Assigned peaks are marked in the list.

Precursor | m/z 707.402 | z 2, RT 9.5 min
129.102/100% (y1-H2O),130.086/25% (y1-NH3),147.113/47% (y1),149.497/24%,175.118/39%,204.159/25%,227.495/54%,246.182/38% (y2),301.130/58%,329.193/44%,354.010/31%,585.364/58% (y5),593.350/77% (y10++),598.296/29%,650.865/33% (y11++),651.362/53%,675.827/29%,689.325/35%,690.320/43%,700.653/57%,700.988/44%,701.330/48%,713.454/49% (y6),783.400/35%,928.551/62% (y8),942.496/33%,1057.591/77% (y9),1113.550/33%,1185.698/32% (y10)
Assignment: IDKESQKPLEVK
Confidence: high, 99%
Other contenders: nothing close
Calculated monoisotopic mass: 1412.7875 Da
Intensity explained: 46%
Bonds covered: 8 of 11
Protein's organism: Bos taurus

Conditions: This one is from Bos taurus. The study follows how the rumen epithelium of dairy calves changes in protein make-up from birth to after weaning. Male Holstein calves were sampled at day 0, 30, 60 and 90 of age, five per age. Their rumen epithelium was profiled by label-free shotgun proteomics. Experimental condition: strain: Holstein; material: rumen epithelium. Protein digestion was performed with trypsin. The measurements used Q Exactive HF as the mass spectrometer and HCD for fragmentation.